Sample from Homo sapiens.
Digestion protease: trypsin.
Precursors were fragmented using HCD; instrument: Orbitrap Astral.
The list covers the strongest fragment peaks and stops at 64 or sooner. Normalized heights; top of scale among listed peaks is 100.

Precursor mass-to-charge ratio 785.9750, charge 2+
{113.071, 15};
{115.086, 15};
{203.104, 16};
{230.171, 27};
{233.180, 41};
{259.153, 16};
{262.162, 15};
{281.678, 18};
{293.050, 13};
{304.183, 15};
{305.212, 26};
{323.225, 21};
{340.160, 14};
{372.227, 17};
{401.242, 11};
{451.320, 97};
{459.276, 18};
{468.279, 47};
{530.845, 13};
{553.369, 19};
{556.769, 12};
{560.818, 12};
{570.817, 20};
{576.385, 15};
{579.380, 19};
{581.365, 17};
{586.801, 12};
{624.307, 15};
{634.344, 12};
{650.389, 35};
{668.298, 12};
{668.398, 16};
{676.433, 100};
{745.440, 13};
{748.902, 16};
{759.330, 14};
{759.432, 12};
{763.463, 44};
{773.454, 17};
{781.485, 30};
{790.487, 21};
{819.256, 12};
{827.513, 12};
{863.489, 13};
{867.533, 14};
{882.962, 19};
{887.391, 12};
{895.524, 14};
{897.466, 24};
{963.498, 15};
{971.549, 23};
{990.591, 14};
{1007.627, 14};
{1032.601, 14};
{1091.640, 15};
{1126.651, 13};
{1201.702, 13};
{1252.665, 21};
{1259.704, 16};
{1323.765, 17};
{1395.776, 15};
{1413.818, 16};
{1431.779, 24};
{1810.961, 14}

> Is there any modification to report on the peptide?
Yes. The peptide carries the following: a TMTpro tag on the N-terminus and a TMTpro tag on K8.

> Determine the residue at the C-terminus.
K, lysine.

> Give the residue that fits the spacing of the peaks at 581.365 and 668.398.
Gap: 87.033 | Match: serine (S) | Residue mass: 87.032

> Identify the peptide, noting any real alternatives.
[+304.2071]-YLSINPQK[+304.2071]
Confidence: confident

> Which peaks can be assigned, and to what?
340.160	int(NPQ)
451.320	y1
468.279	b1
553.369	a2
579.380	y2
581.365	b2
650.389	b3-H2O
668.398	b3
676.433	y3
763.463	b4-H2O
773.454	y4-NH3
781.485	b4
790.487	y4
867.533	a5
895.524	b5
990.591	y6